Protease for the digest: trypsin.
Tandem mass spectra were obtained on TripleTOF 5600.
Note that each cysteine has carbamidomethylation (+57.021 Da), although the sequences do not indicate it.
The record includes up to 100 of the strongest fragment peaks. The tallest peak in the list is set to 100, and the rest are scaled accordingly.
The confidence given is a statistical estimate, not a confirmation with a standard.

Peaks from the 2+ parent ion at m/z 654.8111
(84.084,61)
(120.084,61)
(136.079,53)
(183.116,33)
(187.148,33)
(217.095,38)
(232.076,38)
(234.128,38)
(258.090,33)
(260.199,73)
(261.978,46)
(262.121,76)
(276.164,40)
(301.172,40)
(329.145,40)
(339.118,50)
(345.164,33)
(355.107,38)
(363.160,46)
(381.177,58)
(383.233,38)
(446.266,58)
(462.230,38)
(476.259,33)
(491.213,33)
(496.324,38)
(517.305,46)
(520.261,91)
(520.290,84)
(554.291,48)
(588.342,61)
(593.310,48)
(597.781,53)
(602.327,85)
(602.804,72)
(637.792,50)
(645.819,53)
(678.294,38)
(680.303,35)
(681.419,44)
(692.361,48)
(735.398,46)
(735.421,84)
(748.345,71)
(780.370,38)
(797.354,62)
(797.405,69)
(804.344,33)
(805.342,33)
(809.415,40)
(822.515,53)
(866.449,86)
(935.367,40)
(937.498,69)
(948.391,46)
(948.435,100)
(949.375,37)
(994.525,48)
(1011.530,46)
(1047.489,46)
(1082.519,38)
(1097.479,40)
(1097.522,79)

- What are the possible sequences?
    NPCAMFAAGEIK (prob. 0.99)

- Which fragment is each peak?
  * 120.084 = immonium F
* 260.199 = y(2)
* 355.107 = b(3)-NH3
* 446.266 = y(4)
* 517.305 = y(5)
* 588.342 = y(6)
* 597.781 = y(11)++
* 645.819 = p-H2O++
* 735.398 = y(7)
* 866.449 = y(8)
* 937.498 = y(9)
* 1097.522 = y(10)

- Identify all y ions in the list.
  y2, y4, y5, y6, y7, y8, y9, y10 and y11.

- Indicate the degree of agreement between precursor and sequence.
  m/z calculated: 654.8074. Resulting error: +5.7 ppm.